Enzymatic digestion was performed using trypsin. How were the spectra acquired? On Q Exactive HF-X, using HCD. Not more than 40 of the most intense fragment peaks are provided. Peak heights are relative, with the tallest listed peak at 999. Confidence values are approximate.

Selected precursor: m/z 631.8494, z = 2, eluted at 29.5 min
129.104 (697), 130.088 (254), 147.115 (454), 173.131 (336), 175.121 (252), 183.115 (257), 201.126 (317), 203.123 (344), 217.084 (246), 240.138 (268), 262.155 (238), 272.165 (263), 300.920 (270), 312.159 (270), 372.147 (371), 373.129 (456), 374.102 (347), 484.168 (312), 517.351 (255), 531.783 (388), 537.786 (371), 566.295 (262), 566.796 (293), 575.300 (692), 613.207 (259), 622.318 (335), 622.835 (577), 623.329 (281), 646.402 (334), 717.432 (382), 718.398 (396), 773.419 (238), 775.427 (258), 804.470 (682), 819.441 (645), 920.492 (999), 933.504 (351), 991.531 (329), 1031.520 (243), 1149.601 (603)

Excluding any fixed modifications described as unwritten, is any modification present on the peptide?
None to report.

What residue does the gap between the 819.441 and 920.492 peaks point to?
The gap amounts to 101.051; the matching residue is threonine (T) at residue mass 101.048.

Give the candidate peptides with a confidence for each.
IGTATTNQTISR (prob. 99%)

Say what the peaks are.
175.121 [y1] | 262.155 [y2] | 718.398 [y6] | 819.441 [y7] | 920.492 [y8] | 991.531 [y9] | 1149.601 [y11] | 575.300 [y11(2+)] | 272.165 [b3] | 537.786 [y10-18(2+)] | 566.295 [y11-18(2+)] | 566.796 [y11-17(2+)] | 622.835 [prec-18(2+)] | 623.329 [prec-17(2+)]
Probable co-eluting peptide: LSEESAETLRK, 2+, precursor 631.84. Ions: 147.115 [y1] | 201.126 [b2] | 517.351 [y4] | 646.402 [y5] | 717.432 [y6] | 804.470 [y7]